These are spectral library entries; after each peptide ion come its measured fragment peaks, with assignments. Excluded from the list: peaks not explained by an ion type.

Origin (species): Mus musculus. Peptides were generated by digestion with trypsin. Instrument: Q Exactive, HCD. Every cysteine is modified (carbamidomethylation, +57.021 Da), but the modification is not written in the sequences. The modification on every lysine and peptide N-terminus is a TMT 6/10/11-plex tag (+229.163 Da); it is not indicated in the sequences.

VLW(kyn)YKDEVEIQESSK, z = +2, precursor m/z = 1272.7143
230.170	100	cleaved tag
301.244	22	a1
329.239	32	b1
376.276	19	y1
414.328	2	a2
442.324	11	b2
463.309	13	y2
550.341	20	y3
632.397	16	b3
636.355	2	int. YKD
661.372	2	y4-H2O
679.384	8	y4
698.898	2	b7(2+)
699.400	2	b7(2+) 13C
767.465	3	a4
789.431	2	y5-H2O
790.421	3	y5-NH3
795.462	4	b4
807.442	8	y5
812.956	3	b9(2+)
875.485	2	y11(2+)
920.525	9	y6
957.015	1	y12(2+)
1043.541	1	y13-NH3(2+)
1044.043	2	y13-NH3(2+) 13C
1044.542	3	y13-NH3(2+) 13C2
1049.570	5	y7
1148.635	3	y8
1152.718	3	b5
1267.748	9	b6
1277.683	4	y9
1278.688	5	y9 13C
1392.713	4	y10
1396.783	3	b7
1495.857	2	b8
1496.857	2	b8 13C
1624.892	3	b9
Confidence: 90%